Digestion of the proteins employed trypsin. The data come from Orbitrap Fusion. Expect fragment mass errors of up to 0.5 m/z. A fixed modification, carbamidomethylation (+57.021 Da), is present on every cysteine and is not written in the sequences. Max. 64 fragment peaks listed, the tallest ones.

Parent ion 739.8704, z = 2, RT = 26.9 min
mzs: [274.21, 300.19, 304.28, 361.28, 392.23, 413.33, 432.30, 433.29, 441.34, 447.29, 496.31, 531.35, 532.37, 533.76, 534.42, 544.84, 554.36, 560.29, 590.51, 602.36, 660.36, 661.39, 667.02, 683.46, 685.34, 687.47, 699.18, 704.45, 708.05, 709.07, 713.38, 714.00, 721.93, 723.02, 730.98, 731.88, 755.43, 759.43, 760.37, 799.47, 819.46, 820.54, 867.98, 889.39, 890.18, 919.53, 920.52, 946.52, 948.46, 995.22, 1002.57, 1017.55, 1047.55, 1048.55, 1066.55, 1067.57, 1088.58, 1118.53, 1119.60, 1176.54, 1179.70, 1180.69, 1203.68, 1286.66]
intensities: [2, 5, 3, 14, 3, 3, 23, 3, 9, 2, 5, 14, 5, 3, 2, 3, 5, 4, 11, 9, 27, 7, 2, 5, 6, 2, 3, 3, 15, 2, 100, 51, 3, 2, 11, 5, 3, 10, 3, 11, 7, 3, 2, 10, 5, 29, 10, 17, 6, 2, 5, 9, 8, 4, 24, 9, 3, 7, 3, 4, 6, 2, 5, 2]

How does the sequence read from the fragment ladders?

Precursor m/z 739.8704, charge 2+, neutral mass 1477.726 Da.

y series, reading in from the C-terminus, initial value water plus a proton (19.018):
y2 274.21: +255.19 = possibly R + V (order not shown)
y3 361.28: +87.07 = S
y4 432.30: +71.02 = A
y5 531.35: +99.05 = V
y6 660.36: +129.01 = E
y7 759.43: +99.07 = V
y8 919.53: +160.10 = C(+57.02)
y9 1066.55: +147.02 = tentatively F, or M(+15.99)
y10 1179.70: +113.15 = L/I
Delta (MH+ - last y): 299.03 = possibly L/I + W (order not shown)

b series, read from the N-terminus, starting from a proton (1.007):
b? 300.19: +299.18 = possibly L/I + W (order not shown)
b? 413.33: +113.14 = L/I
b? 560.29: +146.96 = tentatively F, or M(+15.99)
b? 819.46: +259.17 = possibly C(+57.02) + V, or K/Q + M (order not shown)
b? 948.46: +129.00 = E
b? 1047.55: +99.09 = V
b? 1118.53: +70.98 = A
From the final b ion to the full peptide (MH+, water subtracted): 342.19 = possibly R + W (order not shown)

What the steps support is (299.18 Da)L(146.96 Da)CVEVAS(255.19 Da); they leave the rest open. I and L are not distinguished.

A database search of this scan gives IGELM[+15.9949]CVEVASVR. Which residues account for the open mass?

299.18: IGE, 299.148 by calculation
146.96: M[+15.9949], 147.035 by calculation
255.19: VR, 255.170 by calculation
The whole peptide comes to 1477.727 Da, against 1477.726 measured.

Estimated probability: 0.99
Ion assignments:
274.21 → y2
300.19 → b3
361.28 → y3
413.33 → b4
432.30 → y4
433.29 → y4 13C
531.35 → y5
533.76 → y9^2+
560.29 → b5
590.51 → y10^2+
660.36 → y6
661.39 → y6 13C
683.46 → y12^2+
730.98 → prec-H2O^2+
759.43 → y7
760.37 → y7 13C
819.46 → b7
820.54 → b7 13C
919.53 → y8
920.52 → y8 13C
948.46 → b8
1047.55 → b9
1066.55 → y9
1067.57 → y9 13C
1118.53 → b10
1119.60 → b10 13C
1179.70 → y10
1180.69 → y10 13C
1286.66 → b12-H2O